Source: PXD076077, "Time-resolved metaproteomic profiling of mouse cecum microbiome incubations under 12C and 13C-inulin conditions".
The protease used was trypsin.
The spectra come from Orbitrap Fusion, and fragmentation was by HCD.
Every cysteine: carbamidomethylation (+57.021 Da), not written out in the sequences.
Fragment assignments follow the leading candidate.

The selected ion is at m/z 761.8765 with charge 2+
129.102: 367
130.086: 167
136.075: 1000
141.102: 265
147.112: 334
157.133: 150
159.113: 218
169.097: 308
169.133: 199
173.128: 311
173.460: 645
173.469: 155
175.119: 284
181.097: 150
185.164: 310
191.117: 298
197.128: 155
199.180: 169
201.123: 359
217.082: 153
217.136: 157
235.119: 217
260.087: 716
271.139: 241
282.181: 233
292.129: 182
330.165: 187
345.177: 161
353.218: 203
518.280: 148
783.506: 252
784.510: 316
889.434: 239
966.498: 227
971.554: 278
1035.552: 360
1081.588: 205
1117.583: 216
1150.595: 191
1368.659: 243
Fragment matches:
129.102  y1-H2O
130.086  y1-NH3
136.075  Y immonium
147.112  y1
201.123  y2-NH3
260.087  b3
282.181  int(PAI)
518.280  y9(2+)
1035.552  y9
Peptide call: SGDIDPAIMEYIAK, 90%
Modified residues: none; Bonds covered: 3 of 13; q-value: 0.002; Neutral mass: 1521.738 Da